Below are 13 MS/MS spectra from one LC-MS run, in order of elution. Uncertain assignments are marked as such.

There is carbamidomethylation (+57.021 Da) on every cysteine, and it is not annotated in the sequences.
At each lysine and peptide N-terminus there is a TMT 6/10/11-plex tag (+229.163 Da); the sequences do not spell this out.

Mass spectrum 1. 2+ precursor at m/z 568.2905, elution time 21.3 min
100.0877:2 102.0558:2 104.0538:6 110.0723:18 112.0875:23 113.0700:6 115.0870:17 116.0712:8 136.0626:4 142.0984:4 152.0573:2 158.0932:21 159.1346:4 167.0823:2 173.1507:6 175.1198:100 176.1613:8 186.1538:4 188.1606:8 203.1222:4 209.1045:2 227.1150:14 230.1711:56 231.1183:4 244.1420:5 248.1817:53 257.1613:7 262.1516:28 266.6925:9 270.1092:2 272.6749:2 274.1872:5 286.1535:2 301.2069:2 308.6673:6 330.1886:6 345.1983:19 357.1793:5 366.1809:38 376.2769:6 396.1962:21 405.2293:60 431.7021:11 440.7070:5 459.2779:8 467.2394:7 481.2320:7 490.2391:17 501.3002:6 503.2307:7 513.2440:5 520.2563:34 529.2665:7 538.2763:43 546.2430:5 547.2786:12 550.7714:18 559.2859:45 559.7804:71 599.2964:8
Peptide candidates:
1) DRDDMVR (confidence 95%)
Elemental formula: C42[13C]4H79N14[15N]O16S; Precursor mass error: +0.9 ppm
Peaks accounted for: 175.1198 -> y1 +R, 274.1872 -> y2 +V, 405.2293 -> y3 +M, 520.2563 -> y4 +D, 396.1962 -> y6++ +RD, 345.1983 -> b1 +D, 501.3002 -> b2 +R, 366.1809 -> b4++ +DD, 431.7021 -> b5++ +M, 481.2320 -> b6++ +V, 158.0932 -> y1-NH3, 257.1613 -> y2-NH3, 503.2307 -> y4-NH3, 599.2964 -> b3-NH3, 357.1793 -> b4-H2O++, 559.2859 -> precursor-H2O++, 559.7804 -> precursor-NH3++, 203.1222 -> int(MV-CO), 231.1183 -> int(MV), 104.0538 -> imm(M), 112.0875 -> imm(R-NH3), 230.1711 -> whole tag

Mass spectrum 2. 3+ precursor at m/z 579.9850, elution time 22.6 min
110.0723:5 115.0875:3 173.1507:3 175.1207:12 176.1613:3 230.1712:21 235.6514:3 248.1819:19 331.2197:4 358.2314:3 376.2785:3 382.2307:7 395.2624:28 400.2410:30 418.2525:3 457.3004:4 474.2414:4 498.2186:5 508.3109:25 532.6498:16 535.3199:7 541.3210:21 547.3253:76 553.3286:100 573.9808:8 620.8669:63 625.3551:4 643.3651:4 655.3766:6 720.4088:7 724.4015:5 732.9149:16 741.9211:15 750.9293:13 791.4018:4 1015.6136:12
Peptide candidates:
1) TS(+79.97)PQPESGIKR (confidence 95%)
Elemental formula: C66[13C]8H127N18[15N]2O25P; Precursor mass error: +6.0 ppm
Peaks accounted for: 175.1207 -> y1 +R, 395.2624 -> y5++, 1015.6136 -> y7 +PE, 508.3109 -> y7++, 620.8669 -> y9++ +PQ, 331.2197 -> b1 +T, 498.2186 -> b2 +S(+79.97), 655.3766 -> y10-H3PO4++, 400.2410 -> b2-H3PO4, 625.3551 -> b4-H3PO4, 547.3253 -> precursor-H3PO4+++, 573.9808 -> precursor-H2O+++, 230.1712 -> whole tag

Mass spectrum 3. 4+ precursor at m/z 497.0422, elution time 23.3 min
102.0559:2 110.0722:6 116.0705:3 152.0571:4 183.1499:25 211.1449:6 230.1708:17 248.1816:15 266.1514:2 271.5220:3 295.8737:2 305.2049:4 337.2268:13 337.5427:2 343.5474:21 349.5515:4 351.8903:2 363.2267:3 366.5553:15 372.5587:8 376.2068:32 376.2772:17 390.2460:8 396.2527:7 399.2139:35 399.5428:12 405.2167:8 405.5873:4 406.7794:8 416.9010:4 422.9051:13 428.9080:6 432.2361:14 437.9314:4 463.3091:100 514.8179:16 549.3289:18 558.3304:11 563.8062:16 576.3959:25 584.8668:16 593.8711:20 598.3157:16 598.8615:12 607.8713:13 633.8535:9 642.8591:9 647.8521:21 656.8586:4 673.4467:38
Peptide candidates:
1) RKS(+79.97)TDSVPISK (confidence 95%)
Elemental formula: C75[13C]12H153N19[15N]3O27P; Precursor mass error: +3.5 ppm
Peaks accounted for: 376.2772 -> y1 +K, 463.3091 -> y2 +S, 576.3959 -> y3 +I, 673.4467 -> y4 +P, 337.2268 -> y4++, 563.8062 -> b5++, 376.2068 -> b5+++, 405.2167 -> b6+++ +S, 656.8586 -> b7++ +V, 406.7794 -> b3-H3PO4++, 514.8179 -> b5-H3PO4++, 558.3304 -> b6-H3PO4++, 598.3157 -> b6-H2O++, 607.8713 -> b7-H3PO4++, 647.8521 -> b7-H2O++, 183.1499 -> int(PI-CO), 211.1449 -> int(PI), 230.1708 -> whole tag

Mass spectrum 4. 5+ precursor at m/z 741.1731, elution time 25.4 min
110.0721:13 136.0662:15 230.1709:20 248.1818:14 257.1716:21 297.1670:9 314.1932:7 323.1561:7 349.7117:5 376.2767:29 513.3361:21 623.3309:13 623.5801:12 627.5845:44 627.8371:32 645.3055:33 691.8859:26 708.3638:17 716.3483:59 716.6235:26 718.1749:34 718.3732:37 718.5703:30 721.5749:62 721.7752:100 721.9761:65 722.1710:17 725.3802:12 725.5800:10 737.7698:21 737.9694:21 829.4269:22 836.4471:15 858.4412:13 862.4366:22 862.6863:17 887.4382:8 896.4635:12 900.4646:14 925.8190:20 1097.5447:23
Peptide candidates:
1) DGQDAIAQS(+79.97)PEKESKDYEMNANHK (confidence 75%)
2) DGQDAIAQSPEKESKDY(+79.97)EMNANHK (confidence 5%)
3) DGQDAIAQSPEKES(+79.97)KDYEMNANHK (confidence 5%)
Peaks accounted for (top candidate): 376.2767 -> y1 +K, 513.3361 -> y2 +H, 257.1716 -> y2++, 314.1932 -> y3++ +N, 349.7117 -> y4++ +A, 836.4471 -> y15+++, 645.3055 -> b4, 716.3483 -> b5 +A, 829.4269 -> b6 +I, 900.4646 -> b7 +A, 1097.5447 -> b9-H3PO4, 721.5749 -> precursor-H3PO4^5, 737.7698 -> precursor-NH3^5, 110.0721 -> imm(H), 230.1709 -> whole tag, 721.7752 -> precursor-H3PO4^5 isotope, 721.9761 -> precursor-H3PO4^5 2nd isotope, 722.1710 -> precursor-H3PO4^5 3rd isotope, 737.9694 -> precursor-NH3^5 isotope

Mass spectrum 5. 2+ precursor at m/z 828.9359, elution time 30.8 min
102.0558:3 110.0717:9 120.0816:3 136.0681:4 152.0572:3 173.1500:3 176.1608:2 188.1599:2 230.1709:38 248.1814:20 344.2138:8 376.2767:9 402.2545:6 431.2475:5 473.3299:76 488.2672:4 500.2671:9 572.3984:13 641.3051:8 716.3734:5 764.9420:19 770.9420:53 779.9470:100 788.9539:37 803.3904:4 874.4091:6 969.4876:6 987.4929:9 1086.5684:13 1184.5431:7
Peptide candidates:
1) NSS(+79.97)SESAIVPK (confidence 55%)
2) NSSSES(+79.97)AIVPK (confidence 25%)
3) NSSS(+79.97)ESAIVPK (confidence 15%)
Peaks accounted for (top candidate): 376.2767 -> y1 +K, 473.3299 -> y2 +P, 572.3984 -> y3 +V, 344.2138 -> b1 +N, 431.2475 -> b2 +S, 1184.5431 -> b9, 500.2671 -> b3-H3PO4, 874.4091 -> b7-H3PO4, 987.4929 -> b8-H3PO4, 1086.5684 -> b9-H3PO4, 779.9470 -> precursor-H3PO4++, 102.0558 -> imm(E), 230.1709 -> whole tag

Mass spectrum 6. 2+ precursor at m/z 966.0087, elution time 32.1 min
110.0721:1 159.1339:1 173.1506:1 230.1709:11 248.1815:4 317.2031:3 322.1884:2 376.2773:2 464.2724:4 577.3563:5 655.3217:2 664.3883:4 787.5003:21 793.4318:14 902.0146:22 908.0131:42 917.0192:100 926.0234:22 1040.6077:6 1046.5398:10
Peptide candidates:
1) SFLSEPSS(+79.97)PGRTK (confidence 85%)
2) SFLSEPS(+79.97)SPGRTK (confidence 10%)
Elemental formula: C76[13C]8H138N19[15N]2O28P; Precursor mass error: +3.2 ppm
Peaks accounted for (top candidate): 376.2773 -> y1 +K, 787.5003 -> y5, 317.2031 -> b1 +S, 464.2724 -> b2 +F, 577.3563 -> b3 +L, 664.3883 -> b4 +S, 793.4318 -> b5 +E, 1040.6077 -> y8-H3PO4, 1046.5398 -> b8-H3PO4, 917.0192 -> precursor-H3PO4++, 230.1709 -> whole tag

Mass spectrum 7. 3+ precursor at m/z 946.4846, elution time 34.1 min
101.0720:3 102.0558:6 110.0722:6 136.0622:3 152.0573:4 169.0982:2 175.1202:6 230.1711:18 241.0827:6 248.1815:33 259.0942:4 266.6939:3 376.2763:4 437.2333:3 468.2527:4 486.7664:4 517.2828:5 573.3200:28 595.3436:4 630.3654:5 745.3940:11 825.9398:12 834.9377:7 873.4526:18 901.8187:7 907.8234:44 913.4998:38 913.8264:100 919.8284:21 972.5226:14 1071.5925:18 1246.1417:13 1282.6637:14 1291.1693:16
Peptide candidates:
1) ASEIDQVVPAAQSS(+79.97)PINCEKR (confidence 80%)
2) ASEIDQVVPAAQS(+79.97)SPINCEKR (confidence 15%)
Peaks accounted for (top candidate): 175.1202 -> y1 +R, 266.6939 -> y2++ +K, 468.2527 -> y5++ +NCE, 573.3200 -> y7++ +PI, 517.2828 -> b3 +ASE, 630.3654 -> b4 +I, 745.3940 -> b5 +D, 873.4526 -> b6 +Q, 972.5226 -> b7 +V, 1071.5925 -> b8 +V, 834.9377 -> y13-H3PO4++, 913.8264 -> precursor-H3PO4+++, 169.0982 -> int(PA), 101.0720 -> imm(Q), 102.0558 -> imm(E), 230.1711 -> whole tag

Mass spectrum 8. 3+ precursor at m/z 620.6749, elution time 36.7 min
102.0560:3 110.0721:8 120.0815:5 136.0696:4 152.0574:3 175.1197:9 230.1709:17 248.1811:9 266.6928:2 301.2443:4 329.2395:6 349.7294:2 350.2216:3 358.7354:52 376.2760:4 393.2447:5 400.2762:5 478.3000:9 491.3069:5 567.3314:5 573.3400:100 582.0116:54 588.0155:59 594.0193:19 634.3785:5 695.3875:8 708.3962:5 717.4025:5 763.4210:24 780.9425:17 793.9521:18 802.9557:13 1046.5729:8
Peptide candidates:
1) VAFSEITS(+79.97)PSKR (confidence 85%)
2) VAFSEITSPS(+79.97)KR (confidence 10%)
Elemental formula: C74[13C]8H137N18[15N]2O26P; Precursor mass error: +3.7 ppm
Peaks accounted for (top candidate): 175.1197 -> y1 +R, 266.6928 -> y2++ +K, 358.7354 -> y4++ +PS, 329.2395 -> b1 +V, 400.2762 -> b2 +A, 634.3785 -> b4 +FS, 763.4210 -> b5 +E, 349.7294 -> y4-H2O++, 350.2216 -> y4-NH3++, 393.2447 -> y5-H3PO4++, 717.4025 -> y11-H3PO4++, 1046.5729 -> b8-H3PO4, 301.2443 -> a1, 588.0155 -> precursor-H3PO4+++, 102.0560 -> imm(E), 120.0815 -> imm(F), 230.1709 -> whole tag

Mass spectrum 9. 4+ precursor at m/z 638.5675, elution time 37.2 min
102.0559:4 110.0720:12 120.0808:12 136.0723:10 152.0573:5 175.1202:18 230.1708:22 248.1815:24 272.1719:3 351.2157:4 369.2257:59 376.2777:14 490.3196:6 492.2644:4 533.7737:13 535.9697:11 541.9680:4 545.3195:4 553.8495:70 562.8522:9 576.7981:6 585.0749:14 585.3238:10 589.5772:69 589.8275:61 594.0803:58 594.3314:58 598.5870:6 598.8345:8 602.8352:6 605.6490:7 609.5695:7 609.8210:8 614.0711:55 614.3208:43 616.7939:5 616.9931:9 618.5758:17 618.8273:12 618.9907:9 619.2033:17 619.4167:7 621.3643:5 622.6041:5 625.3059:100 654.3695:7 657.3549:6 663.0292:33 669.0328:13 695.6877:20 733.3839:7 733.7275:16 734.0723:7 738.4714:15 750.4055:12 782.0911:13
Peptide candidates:
1) FLMECRNS(+79.97)PVTKT(+79.97)PPR (confidence 90%)
2) FLMECRNS(+79.97)PVT(+79.97)KTPPR (confidence 10%)
Elemental formula: C99[13C]8H179N27[15N]2O34P2S2; Precursor mass error: +4.5 ppm
Peaks accounted for (top candidate): 175.1202 -> y1 +R, 272.1719 -> y2 +P, 369.2257 -> y3 +P, 602.8352 -> y8++, 490.3196 -> b2 +FL, 621.3643 -> b3 +M, 750.4055 -> b4 +E, 533.7737 -> b6++ +CR, 351.2157 -> y3-H2O, 553.8495 -> y8-H3PO4++, 594.3314 -> y8-NH3++, 625.3059 -> b8-H3PO4++, 614.0711 -> precursor-H3PO4++++, 733.3839 -> int(KT(+79.97)PP), 102.0559 -> imm(E), 120.0808 -> imm(F), 230.1708 -> whole tag, 614.3208 -> precursor-H3PO4++++ isotope

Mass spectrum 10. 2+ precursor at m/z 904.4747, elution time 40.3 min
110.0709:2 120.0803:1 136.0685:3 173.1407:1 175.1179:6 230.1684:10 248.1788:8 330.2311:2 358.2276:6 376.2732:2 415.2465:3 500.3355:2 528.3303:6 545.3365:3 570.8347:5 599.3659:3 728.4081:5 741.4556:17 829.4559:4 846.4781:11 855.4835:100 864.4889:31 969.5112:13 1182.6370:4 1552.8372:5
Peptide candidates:
1) QGLAETAS(+79.97)PVAVSLR (confidence 99%)
Elemental formula: C72[13C]4H132N20[15N]O27P; Precursor mass error: -5.3 ppm
Peaks accounted for: 175.1179 -> y1 +R, 545.3365 -> y5, 741.4556 -> y7 +PV, 358.2276 -> b1 +Q, 415.2465 -> b2 +G, 528.3303 -> b3 +L, 599.3659 -> b4 +A, 728.4081 -> b5 +E, 829.4559 -> b6 +T, 1182.6370 -> y12-H3PO4, 969.5112 -> b8-H3PO4, 330.2311 -> a1, 500.3355 -> a3, 855.4835 -> precursor-H3PO4++, 230.1684 -> whole tag

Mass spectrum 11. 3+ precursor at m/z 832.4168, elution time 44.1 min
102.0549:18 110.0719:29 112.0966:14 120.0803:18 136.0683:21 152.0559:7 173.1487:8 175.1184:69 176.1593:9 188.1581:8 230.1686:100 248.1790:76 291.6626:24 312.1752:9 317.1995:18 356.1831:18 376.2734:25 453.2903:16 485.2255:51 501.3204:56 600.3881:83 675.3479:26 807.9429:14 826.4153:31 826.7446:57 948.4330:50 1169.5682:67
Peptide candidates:
1) SLAVPTIEELEDEEERNHR (confidence 90%)
Elemental formula: C102[13C]4H172N29[15N]O39; Precursor mass error: -8.7 ppm
Peaks accounted for: 175.1184 -> y1 +R, 312.1752 -> y2 +H, 291.6626 -> y4++ +RN, 356.1831 -> y5++ +E, 485.2255 -> y7++ +EE, 948.4330 -> y15++, 317.1995 -> b1 +S, 501.3204 -> b3 +LA, 600.3881 -> b4 +V, 826.4153 -> precursor-H2O+++, 826.7446 -> precursor-NH3+++, 102.0549 -> imm(E), 110.0719 -> imm(H), 230.1686 -> whole tag

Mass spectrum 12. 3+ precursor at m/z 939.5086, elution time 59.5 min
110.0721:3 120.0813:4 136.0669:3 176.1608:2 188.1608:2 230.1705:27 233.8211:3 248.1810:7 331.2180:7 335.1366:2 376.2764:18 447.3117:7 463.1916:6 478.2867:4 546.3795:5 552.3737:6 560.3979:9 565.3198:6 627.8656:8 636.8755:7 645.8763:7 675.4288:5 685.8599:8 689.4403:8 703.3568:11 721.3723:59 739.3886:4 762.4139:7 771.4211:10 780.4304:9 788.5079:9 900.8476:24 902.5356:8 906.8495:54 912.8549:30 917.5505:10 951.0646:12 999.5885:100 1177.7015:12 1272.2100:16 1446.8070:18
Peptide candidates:
1) TFSSS(+79.97)PPKPGDIFEVELAK (confidence 90%)
2) TFSS(+79.97)SPPKPGDIFEVELAK (confidence 10%)
Elemental formula: C118[13C]12H206N24[15N]3O39P; Precursor mass error: +0.8 ppm
Peaks accounted for (top candidate): 376.2764 -> y1 +K, 447.3117 -> y2 +A, 560.3979 -> y3 +L, 689.4403 -> y4 +E, 788.5079 -> y5 +V, 917.5505 -> y6 +E, 1177.7015 -> y8 +IF, 1446.8070 -> y11 +PGD, 902.5356 -> y12++ +K, 951.0646 -> y13++ +P, 999.5885 -> y14++ +P, 331.2180 -> b1 +T, 478.2867 -> b2 +F, 565.3198 -> b3 +S, 685.8599 -> b8++, 721.3723 -> b5-H3PO4, 636.8755 -> b8-H3PO4++, 771.4211 -> b11-H3PO4++, 906.8495 -> precursor-H3PO4+++, 552.3737 -> int(PPK), 120.0813 -> imm(F), 230.1705 -> whole tag

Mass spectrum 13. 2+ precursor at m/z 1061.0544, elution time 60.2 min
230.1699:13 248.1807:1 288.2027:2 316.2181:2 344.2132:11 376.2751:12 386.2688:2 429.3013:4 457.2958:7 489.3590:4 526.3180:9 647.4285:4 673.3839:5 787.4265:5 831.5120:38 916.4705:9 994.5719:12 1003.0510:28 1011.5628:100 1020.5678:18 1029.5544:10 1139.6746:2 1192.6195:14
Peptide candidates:
1) NLS(+79.97)FNELYPSGTLK (confidence 99%)
Elemental formula: C88[13C]8H152N19[15N]2O30P; Precursor mass error: -0.9 ppm
Peaks accounted for: 376.2751 -> y1 +K, 489.3590 -> y2 +L, 647.4285 -> y4 +GT, 831.5120 -> y6 +PS, 994.5719 -> y7 +Y, 344.2132 -> b1 +N, 457.2958 -> b2 +L, 526.3180 -> b3-H3PO4, 673.3839 -> b4-H3PO4, 787.4265 -> b5-H3PO4, 916.4705 -> b6-H3PO4, 1029.5544 -> b7-H3PO4, 1192.6195 -> b8-H3PO4, 316.2181 -> a1, 429.3013 -> a2, 230.1699 -> whole tag

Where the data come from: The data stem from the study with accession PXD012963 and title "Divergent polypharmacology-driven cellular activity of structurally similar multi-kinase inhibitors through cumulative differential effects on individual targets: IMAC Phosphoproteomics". The sample derives from Homo sapiens. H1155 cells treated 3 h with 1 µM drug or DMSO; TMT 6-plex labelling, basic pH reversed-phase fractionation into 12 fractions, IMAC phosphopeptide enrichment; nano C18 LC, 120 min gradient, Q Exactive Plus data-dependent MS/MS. For digestion, trypsin was used.